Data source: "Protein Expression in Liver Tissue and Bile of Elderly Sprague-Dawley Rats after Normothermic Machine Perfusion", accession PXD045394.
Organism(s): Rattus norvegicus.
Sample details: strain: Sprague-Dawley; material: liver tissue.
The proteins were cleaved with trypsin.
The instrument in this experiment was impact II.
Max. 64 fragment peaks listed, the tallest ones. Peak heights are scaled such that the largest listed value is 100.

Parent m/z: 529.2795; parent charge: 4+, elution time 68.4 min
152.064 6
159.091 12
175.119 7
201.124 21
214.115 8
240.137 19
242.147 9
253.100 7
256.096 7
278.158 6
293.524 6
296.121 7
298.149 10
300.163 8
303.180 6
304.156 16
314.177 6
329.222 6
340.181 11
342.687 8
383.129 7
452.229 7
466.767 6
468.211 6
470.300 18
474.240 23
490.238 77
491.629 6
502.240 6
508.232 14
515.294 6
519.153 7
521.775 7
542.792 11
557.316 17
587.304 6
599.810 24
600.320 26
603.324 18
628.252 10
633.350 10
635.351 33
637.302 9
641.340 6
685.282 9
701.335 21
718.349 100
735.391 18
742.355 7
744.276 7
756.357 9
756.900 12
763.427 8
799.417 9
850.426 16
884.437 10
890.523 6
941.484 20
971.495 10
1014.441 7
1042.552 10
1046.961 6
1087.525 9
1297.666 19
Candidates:
- KEVLSLGYHGNVVDLWER [high, 99%]
Formula: C96H148N26O28; Theoretical neutral mass: 2113.0956 Da; Precursor mass error: -3.2 ppm; Share of listed intensity explained: 45%; Bond coverage: 9 of 17; Observed mass: 2113.089 Da; Stretches of unproven order: K1-L4, S5-G10
Interpreted peaks:
imm. W	159.091
y1	175.119
internal LS	201.124
b2-H2O	240.137
y2	304.156
a3	329.222
b3-NH3	340.181
b4	470.300
y3	490.238
b10(2+)	542.792
b11(2+)	599.810
y4	603.324
y5-NH3	701.335
y5	718.349
y6-H2O	799.417
b12	1297.666